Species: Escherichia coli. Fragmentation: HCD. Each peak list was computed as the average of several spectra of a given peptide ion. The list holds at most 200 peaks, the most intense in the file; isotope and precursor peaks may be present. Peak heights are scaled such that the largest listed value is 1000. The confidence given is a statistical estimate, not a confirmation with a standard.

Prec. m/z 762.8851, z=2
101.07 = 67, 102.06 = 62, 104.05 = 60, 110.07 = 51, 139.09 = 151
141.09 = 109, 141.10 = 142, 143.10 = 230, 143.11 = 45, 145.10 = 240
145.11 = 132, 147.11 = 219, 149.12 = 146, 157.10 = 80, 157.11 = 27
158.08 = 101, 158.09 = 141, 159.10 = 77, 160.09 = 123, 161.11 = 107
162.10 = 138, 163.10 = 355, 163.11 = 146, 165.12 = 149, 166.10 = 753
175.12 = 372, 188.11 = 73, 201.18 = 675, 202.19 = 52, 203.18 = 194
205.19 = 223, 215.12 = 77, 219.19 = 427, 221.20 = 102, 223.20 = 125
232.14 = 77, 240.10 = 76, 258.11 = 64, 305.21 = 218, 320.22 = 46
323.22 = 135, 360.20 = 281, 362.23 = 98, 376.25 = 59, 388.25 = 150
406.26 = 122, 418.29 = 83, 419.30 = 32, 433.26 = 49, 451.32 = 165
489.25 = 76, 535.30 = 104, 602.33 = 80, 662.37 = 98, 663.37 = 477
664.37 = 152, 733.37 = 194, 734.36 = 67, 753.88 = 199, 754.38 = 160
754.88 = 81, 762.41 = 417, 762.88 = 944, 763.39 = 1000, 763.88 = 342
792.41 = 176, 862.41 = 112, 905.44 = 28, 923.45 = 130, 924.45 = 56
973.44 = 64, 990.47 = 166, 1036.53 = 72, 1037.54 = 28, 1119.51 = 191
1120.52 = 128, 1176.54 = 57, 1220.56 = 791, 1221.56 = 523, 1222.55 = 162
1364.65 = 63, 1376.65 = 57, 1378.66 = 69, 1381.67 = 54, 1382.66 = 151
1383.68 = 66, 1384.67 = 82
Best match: [iTRAQ8plex]-TEQEMLEQGR
Reliability: very high
Modified residues: an iTRAQ 8-plex tag on the N-terminus; Elemental formula: C55[13C]7H105N18[15N]O23S; Intensity explained: 42%; Bond coverage: 9 of 9; From protein: Hydroxymethylpyrimidine/phosphomethylpyrimidine kinase (thiD, P76422); Location: 154-163
Fragment ions: 101.07 imm Q; 102.06 imm E; 104.05 imm M; 157.11 y1-18; 158.09 y1-17; 175.12 y1; 215.12 y2-17; 232.14 y2; 305.21 whole tag; 360.20 y3; 406.26 b1; 489.25 y4; 535.30 b2; 602.33 y5; 663.37 b3; 664.37 b3 iso1; 733.37 y6; 734.36 y6 iso1; 753.88 prec-18^2; 754.38 prec-18^2 iso1; 754.88 prec-18^2 iso2; 762.88 prec^2; 763.39 prec^2 iso1; 763.88 prec^2 iso2; 792.41 b4; 862.41 y7; 905.44 b5-18; 923.45 b5; 924.45 b5 iso1; 973.44 y8-17; 990.47 y8; 1036.53 b6; 1037.54 b6 iso1; 1119.51 y9; 1120.52 y9 iso1